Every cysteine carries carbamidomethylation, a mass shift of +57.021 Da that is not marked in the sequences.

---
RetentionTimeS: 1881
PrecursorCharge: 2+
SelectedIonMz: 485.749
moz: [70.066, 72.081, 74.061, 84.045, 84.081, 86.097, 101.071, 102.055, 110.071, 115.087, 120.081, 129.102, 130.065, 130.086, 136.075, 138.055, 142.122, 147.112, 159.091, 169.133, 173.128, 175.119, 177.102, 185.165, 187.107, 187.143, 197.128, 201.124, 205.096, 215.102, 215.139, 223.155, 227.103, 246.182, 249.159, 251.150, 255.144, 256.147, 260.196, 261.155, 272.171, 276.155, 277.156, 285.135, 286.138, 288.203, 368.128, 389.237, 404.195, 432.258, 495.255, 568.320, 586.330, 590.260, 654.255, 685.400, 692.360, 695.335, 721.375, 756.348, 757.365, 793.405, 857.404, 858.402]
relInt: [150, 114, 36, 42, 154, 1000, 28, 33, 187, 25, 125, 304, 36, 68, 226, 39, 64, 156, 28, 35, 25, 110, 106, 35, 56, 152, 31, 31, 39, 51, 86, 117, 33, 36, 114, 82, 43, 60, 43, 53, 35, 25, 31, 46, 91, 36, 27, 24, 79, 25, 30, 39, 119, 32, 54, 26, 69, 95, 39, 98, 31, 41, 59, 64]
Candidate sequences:
#1 ITGYM(+15.99)IEK	0.99
Modifications: oxidation on M5
Molecular formula: C43H71N9O14S
Calculated monoisotopic mass: 969.4841 Da
Matched intensity: 52%
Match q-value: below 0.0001
Measured neutral mass: 969.483 Da
Order taken from the database: G3-M5
Fragment annotation: 74.061 = imm(T) | 84.045 = imm(E-H2O) | 84.081 = imm(K-NH3) | 86.097 = imm(L/I) | 102.055 = imm(E) | 129.102 = y1-H2O | 130.086 = y1-NH3 | 136.075 = imm(Y) | 147.112 = y1 | 187.143 = a2 | 197.128 = b2-H2O | 215.139 = b2 | 276.155 = y2 | 368.128 = int(GYM(+15.99)) | 389.237 = y3 | 692.360 = y6-CH4SO | 695.335 = b6 | 756.348 = y6 | 793.405 = y7-CH4SO | 857.404 = y7 | 858.402 = y7 isotope

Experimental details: The sample comes from Nasonia vitripennis. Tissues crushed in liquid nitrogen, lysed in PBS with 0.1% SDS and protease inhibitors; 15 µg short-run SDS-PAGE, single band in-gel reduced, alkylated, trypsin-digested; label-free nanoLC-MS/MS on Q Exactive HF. The proteins were cleaved with trypsin. Which instrument? Q Exactive HF.